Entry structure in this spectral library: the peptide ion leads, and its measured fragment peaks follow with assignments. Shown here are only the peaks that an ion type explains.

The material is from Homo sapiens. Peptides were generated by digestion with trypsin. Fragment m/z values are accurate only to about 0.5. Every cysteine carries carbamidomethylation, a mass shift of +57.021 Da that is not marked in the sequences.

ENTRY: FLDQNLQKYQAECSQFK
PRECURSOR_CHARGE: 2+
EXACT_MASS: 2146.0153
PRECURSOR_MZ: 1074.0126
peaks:
233.12	41 = a2+
261.11	26 = b2+
276.13	20 = y2-H2O+
294.22	45 = y2+
358.05	26 = b3-H2O+
376.05	33 = b3+
405.17	18 = y3-NH3+
422.13	29 = y3+
509.20	35 = y4+
601.12	22 = b5-NH3+
618.25	19 = b5+
669.22	55 = y5+
670.21	18 = y5+ isotope
714.21	19 = b6-NH3+
731.17	26 = b6+
798.30	37 = y6+
859.26	17 = b7+
869.34	70 = y7+
870.48	18 = y7+ isotope
943.86	17 = y15++
997.28	39 = y8+
1065.42	39 = precursor-H2O++
1160.44	100 = y9+
1161.38	41 = y9+ isotope
1288.47	57 = y10+
1289.45	26 = y10+ isotope
1398.57	19 = y11-H2O+
1416.49	28 = y11+
1417.49	21 = y11+ isotope
1529.68	32 = y12+
Est. probability: 99%

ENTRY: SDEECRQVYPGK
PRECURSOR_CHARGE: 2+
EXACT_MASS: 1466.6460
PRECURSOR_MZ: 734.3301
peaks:
129.09	12 = y1-H2O+
136.04	11 = Y immonium
147.09	11 = y1+
175.01	2 = a2+
186.12	5 = y2-H2O+
203.03	3 = b2+
204.08	17 = y2+
283.12	7 = y3-H2O+
301.17	100 = y3+
332.08	2 = b3+
446.16	2 = y4-H2O+
464.17	17 = y4+
465.21	3 = y4+ isotope
502.66	3 = b8++
504.16	4 = y8++
633.33	11 = y10++
725.16	5 = precursor-H2O++
777.14	4 = b6+
905.26	8 = b7+
906.23	4 = b7+ isotope
976.31	9 = a8+
1004.28	21 = b8+
1005.30	9 = b8+ isotope
1139.41	18 = a9+
1167.40	57 = b9+
1168.40	36 = b9+ isotope
1321.43	4 = b11+
Est. probability: 99%

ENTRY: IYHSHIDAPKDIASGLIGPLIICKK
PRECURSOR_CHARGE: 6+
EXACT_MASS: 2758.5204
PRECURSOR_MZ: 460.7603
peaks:
147.01	31 = y1+
249.20	38 = a2+
277.19	42 = b2+
414.20	25 = b3+
435.22	23 = y3+
436.22	58 = y7++
464.69	100 = y8++ or b12+++
521.22	40 = y9++
548.23	57 = y4+
661.28	54 = y5+
662.26	21 = y5+ isotope
803.32	23 = b15++
937.34	27 = b8+
Est. probability: 99%

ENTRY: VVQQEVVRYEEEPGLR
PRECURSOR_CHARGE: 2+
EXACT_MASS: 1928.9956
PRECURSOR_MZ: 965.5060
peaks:
171.20	9 = a2+
175.11	27 = y1+
199.16	7 = b2+
425.28	22 = y4-NH3+
442.30	100 = y4+
443.31	17 = y4+ isotope
571.31	27 = y5+
572.26	6 = y5+ isotope
584.27	12 = b5+
674.31	7 = y11++
683.36	10 = b6+
700.34	18 = y6+
701.29	6 = y6+ isotope
738.47	6 = y12++
829.52	6 = y7+
992.45	9 = y8+
1131.43	6 = y9-NH3+
1230.59	15 = b10+
1329.70	7 = y11-NH3+
1330.55	6 = y11-NH3+ isotope
1359.65	17 = b11+
1360.64	16 = b11+ isotope
1460.68	17 = a12+
1488.69	43 = b12+
1489.67	41 = b12+ isotope
1586.70	8 = y13-NH3+
1727.80	6 = a15+
1755.85	9 = b15+
Est. probability: 99%